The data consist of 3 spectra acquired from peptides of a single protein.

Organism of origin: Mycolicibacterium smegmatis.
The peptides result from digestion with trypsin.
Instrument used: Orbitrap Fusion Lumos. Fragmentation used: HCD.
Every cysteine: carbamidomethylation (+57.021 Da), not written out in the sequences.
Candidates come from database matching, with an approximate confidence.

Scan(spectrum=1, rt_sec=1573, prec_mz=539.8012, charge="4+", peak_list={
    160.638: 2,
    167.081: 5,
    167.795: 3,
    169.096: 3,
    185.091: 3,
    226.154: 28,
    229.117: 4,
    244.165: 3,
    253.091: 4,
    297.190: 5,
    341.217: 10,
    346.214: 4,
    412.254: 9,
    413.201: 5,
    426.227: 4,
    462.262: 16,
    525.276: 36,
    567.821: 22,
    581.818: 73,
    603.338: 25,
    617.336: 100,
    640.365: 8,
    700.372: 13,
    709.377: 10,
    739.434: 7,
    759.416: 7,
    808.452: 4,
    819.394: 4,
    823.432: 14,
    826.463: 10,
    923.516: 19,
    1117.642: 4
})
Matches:
- RSRPQEPPTLAPSVEVAPKP [firm]
Ions assigned: 617.336 -> b11^2+ | 581.818 -> b10^2+ | 525.276 -> b9^2+ | 226.154 -> y2-H2O | 923.516 -> y9 | 462.262 -> y9^2+ | 823.432 -> b15^2+ | 700.372 -> b13-H2O^2+ | 341.217 -> y3 | 826.463 -> y8 | 709.377 -> b13^2+ | 412.254 -> y4 | 640.365 -> y6 | 739.434 -> y7 | 413.201 -> internal PSVE | 167.081 -> internal PS-H2O | 297.190 -> internal APK | 426.227 -> b7^2+ | 229.117 -> internal VE | 808.452 -> y8-H2O | 244.165 -> y2 | 185.091 -> internal PS | 169.096 -> internal AP

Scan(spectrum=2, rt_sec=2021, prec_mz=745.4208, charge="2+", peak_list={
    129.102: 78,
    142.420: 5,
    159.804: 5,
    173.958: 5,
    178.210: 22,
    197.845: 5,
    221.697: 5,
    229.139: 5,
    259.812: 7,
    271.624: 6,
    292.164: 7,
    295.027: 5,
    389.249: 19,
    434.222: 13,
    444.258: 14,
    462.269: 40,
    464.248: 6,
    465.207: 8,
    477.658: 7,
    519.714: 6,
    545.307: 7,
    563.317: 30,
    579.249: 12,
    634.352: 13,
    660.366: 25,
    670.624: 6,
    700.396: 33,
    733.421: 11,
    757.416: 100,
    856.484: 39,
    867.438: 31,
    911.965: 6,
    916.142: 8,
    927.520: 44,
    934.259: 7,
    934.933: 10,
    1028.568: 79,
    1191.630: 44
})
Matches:
- GLKYTAVGPVDITR [firm]
Ions assigned: 757.416 -> y7 | 1028.568 -> y10 | 927.520 -> y9 | 1191.630 -> y11 | 462.269 -> b4 | 856.484 -> y8 | 700.396 -> y6 | 563.317 -> b5 | 660.366 -> y12^2+ | 389.249 -> y3 | 634.352 -> b6 | 733.421 -> b7 | 545.307 -> b5-H2O | 292.164 -> internal KY | 464.248 -> internal KYTA

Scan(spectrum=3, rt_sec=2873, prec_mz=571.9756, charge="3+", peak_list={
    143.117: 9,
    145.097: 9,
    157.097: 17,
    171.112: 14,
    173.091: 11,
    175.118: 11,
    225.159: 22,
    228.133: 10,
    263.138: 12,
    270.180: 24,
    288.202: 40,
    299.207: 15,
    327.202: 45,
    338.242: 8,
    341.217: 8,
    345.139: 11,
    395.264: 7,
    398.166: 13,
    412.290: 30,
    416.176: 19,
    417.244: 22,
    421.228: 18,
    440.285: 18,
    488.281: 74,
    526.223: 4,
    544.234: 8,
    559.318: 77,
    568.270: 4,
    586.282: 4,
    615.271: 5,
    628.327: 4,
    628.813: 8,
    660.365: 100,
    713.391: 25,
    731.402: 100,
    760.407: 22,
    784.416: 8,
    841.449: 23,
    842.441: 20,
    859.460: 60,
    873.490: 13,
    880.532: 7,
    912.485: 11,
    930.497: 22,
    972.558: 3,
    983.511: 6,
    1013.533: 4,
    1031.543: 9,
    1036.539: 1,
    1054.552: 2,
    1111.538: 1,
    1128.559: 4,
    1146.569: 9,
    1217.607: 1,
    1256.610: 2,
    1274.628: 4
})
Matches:
- GVLGIGADTAQATAAELR [firm]
Ions assigned: 660.365 -> y6 | 731.402 -> y7 | 559.318 -> y5 | 488.281 -> y4 | 859.460 -> y8 | 327.202 -> b4 | 288.202 -> y2 | 412.290 -> a5 | 713.391 -> y7-H2O | 270.180 -> b3 | 841.449 -> y8-H2O | 930.497 -> y9 | 417.244 -> y3 | 842.441 -> y8-NH3 | 416.176 -> internal DTAQ | 421.228 -> y8-H2O^2+ | 440.285 -> b5 | 157.097 -> b2 | 299.207 -> a4 | 171.112 -> internal LG | 173.091 -> internal TA | 175.118 -> y1 | 345.139 -> internal GADT | 912.485 -> y9-H2O | 228.133 -> internal GIG | 145.097 -> internal TA-CO | 143.117 -> internal LG-CO | 1031.543 -> y10 | 1146.569 -> y11 | 784.416 -> b9 | 341.217 -> internal LGIG | 628.813 -> y13-H2O^2+ | 983.511 -> b11 | 1013.533 -> y10-H2O | 1274.628 -> y13 | 1128.559 -> y11-H2O | 1054.552 -> b12 | 1256.610 -> y13-H2O | 1036.539 -> b12-H2O | 1217.607 -> y12

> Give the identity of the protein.
Cell wall synthesis protein CwsA (cwsA, A0QNF5).

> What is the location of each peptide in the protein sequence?
GLKYTAVGPVDITR (18-31), GVLGIGADTAQATAAELR (32-49), RSRPQEPPTLAPSVEVAPKP (117-136).

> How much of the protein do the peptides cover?
Of 136 residues, they cover 52 (38%).